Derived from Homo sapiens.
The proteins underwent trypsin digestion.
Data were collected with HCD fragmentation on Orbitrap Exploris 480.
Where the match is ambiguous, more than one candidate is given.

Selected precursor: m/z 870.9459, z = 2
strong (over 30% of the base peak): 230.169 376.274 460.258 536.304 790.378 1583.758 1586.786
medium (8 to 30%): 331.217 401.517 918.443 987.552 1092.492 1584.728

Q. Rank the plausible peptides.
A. [TMT6plex]-TESQDQSSLC[Carbamidomethyl]K[TMT6plex] (confident)

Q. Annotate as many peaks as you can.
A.
m/z 376.274: y1 +K[TMT6plex]
m/z 536.304: y2 +C[Carbamidomethyl]
m/z 331.217: b1 +[TMT6plex]-T
m/z 460.258: b2 +E
m/z 790.378: b5 +SQD
m/z 1092.492: b8 +QSS
m/z 230.169: tag ion

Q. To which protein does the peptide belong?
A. Selenoprotein P (SELENOP, P49908), residues 19 to 29.

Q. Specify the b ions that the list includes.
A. b1, b2, b5 and b8.

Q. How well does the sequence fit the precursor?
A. We calculate m/z 870.9456, so the error is +0.4 ppm.

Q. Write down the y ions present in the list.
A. y1 and y2.